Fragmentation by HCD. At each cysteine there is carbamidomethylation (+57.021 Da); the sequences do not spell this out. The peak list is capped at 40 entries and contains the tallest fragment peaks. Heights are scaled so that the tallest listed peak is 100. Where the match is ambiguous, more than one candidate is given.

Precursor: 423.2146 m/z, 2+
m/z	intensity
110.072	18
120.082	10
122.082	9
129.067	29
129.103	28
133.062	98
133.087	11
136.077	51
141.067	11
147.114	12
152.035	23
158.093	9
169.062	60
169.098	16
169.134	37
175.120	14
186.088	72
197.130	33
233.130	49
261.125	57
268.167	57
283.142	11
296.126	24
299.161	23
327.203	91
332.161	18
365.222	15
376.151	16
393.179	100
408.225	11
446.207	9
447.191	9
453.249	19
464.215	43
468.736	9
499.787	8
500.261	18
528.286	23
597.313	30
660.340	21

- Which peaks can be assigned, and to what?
  133.062 y(1), 136.077 imm(Y), 158.093 a(2), 169.062 b(2)-NH3, 169.098 int. AP, 169.134 int. PV-CO, 186.088 b(2), 197.130 int. PV, 233.130 int. PY-CO, 261.125 int. PY, 268.167 int. PVA, 283.142 b(3), 296.126 y(2), 332.161 int. APY, 365.222 int. PVAP, 376.151 y(3)-NH3, 393.179 y(3), 446.207 y(4)-H2O, 447.191 y(4)-NH3, 453.249 b(5), 464.215 y(4), 528.286 int. PVAPY, 660.340 y(6)

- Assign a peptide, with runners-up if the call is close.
  GQPVAPYN 0.99

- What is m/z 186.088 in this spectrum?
  The ion observed at m/z 186.088 is b(2). It represents the first 2 residues (GQ), charge 1+.